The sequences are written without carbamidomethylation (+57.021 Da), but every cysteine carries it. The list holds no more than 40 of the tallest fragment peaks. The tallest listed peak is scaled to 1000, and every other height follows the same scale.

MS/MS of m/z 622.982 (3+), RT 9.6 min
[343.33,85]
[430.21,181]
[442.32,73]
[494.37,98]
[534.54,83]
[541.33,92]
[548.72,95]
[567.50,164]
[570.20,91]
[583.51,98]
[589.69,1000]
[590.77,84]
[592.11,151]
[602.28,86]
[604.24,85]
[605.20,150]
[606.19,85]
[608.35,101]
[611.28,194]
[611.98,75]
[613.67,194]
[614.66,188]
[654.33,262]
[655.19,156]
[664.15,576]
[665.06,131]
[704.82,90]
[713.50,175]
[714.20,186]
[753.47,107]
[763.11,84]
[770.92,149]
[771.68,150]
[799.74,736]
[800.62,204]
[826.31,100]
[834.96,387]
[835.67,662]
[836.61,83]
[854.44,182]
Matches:
- TPAGDVSTANVTVSHSPAR (confidence 0.99)
Backbone bonds with an ion: 14 of 18
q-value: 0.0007
Order not shown by the fragments: S7-T8, N10-V11, P17-R19
Fragment annotation: y3+ 343.33, y4+ 430.21, b5+ 442.32, y10++ 534.54, b6+ 541.33, y5+ 567.50, y11++ 570.20, y18+++ 589.69, y6+ 654.33, y13++ 664.15, y14++ 713.50, y7+ 753.47, b16++ 763.11, y15++ 770.92, y16++ 799.74, y17++ 834.96, y8+ 854.44

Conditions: Cell pellets lysed in LDS buffer with bead-beating, short SDS-PAGE migration, in-gel trypsin digestion, nanoLC C18 gradient, LTQ-Orbitrap XL MS/MS. The peptides result from digestion with trypsin. MS2 resolution: low (0.5 m/z tolerance).